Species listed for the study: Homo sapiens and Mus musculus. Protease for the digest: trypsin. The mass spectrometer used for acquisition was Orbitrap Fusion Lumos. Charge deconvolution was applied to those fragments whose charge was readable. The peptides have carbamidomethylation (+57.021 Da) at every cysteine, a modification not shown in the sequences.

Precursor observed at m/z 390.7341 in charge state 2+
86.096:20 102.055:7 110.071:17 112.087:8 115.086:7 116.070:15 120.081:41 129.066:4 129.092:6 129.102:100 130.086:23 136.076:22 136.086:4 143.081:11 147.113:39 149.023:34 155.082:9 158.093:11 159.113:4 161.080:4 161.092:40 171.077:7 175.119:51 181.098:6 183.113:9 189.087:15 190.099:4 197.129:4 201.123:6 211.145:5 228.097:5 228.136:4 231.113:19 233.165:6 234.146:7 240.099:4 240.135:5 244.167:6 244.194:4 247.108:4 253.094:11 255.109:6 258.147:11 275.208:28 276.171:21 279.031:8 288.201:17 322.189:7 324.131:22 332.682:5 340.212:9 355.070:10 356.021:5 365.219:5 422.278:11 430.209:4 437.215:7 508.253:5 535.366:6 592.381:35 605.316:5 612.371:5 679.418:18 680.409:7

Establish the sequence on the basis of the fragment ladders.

From precursor m/z 390.7341 and charge 2+, the neutral mass comes to 779.454 Da.

From the C-terminus, the y series, with water plus one proton (19.018) as its origin:
y1 147.113: +128.095 = K
y2 275.208: +128.095 = K
y3 422.278: +147.070 = F
y4 535.366: +113.088 = L/I
y5 592.381: +57.015 = G
y6 679.418: +87.037 = S
Gap from the last y ion to MH+: 101.04 = T

We match the spectrum to TSGLFKK, calculated mass 779.454 Da. These steps cannot tell L from I.

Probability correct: 99%
Assigned peaks:
86.096  imm. L/I
120.081  imm. F
129.102  y1-18
130.086  y1-17
147.113  y1
161.092  a2
171.077  b2-18
189.087  b2
228.097  b3-18
240.135  internal-SGL-18
258.147  internal-SGL
275.208  y2
340.212  y6^2
422.278  y3
535.366  y4
592.381  y5
679.418  y6